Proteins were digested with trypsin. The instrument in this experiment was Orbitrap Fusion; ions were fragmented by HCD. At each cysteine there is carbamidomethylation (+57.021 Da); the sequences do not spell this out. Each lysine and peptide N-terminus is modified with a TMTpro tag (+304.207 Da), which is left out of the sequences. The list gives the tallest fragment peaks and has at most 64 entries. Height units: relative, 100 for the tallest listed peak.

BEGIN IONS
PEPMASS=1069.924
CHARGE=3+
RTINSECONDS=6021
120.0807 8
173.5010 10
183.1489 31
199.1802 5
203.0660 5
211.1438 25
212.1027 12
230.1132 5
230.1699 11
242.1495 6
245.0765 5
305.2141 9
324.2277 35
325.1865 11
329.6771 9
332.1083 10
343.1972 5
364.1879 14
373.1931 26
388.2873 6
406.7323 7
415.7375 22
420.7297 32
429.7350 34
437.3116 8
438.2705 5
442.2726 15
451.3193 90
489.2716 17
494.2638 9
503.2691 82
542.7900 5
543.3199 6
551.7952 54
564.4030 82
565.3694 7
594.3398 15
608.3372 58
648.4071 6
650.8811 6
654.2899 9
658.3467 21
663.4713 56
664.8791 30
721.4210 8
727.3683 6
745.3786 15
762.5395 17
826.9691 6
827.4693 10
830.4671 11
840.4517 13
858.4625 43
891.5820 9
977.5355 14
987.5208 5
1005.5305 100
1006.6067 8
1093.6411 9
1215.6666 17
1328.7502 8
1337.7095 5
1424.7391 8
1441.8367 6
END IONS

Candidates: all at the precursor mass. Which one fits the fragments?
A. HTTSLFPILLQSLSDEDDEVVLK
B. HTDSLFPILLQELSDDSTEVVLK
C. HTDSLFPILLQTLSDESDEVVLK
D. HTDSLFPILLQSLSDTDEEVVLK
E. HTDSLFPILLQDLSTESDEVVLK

C - HTDSLFPILLQTLSDESDEVVLK. Ion matches (b and y): 8 for A, 22 for B, 26 for C, 22 for D and 24 for E.

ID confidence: 0.99
Assignments: 120.0807 = immonium F; 183.1489 = int. PI-CO; 203.0660 = int. DS; 211.1438 = int. PI; 212.1027 = int. QT-H2O; 230.1132 = int. QT; 242.1495 = int. LQ; 245.0765 = int. DE; 305.2141 = intact tag; 324.2277 = int. PIL; 325.1865 = int. LQT-H2O; 329.6771 = b3++; 332.1083 = int. SDE; 343.1972 = int. LQT; 364.1879 = b4-H2O++; 373.1931 = b4++; 420.7297 = b5-H2O++; 429.7350 = b5++; 437.3116 = int. PILL; 442.2726 = b1; 451.3193 = y1; 494.2638 = b6-H2O++; 503.2691 = b6++; 542.7900 = b7-H2O++; 543.3199 = b2; 551.7952 = b7++; 564.4030 = y2; 565.3694 = int. PILLQ; 608.3372 = b8++; 658.3467 = b3; 663.4713 = y3; 664.8791 = b9++; 721.4210 = b10++; 727.3683 = b4-H2O; 745.3786 = b4; 762.5395 = y4; 826.9691 = b12-H2O++; 827.4693 = b12-H2O++ iso1; 830.4671 = a5; 840.4517 = b5-H2O; 858.4625 = b5; 891.5820 = y5; 977.5355 = a6; 987.5208 = b6-H2O; 1005.5305 = b6; 1006.6067 = y6; 1093.6411 = y7; 1215.6666 = b8; 1328.7502 = b9; 1337.7095 = y9; 1424.7391 = y10; 1441.8367 = b10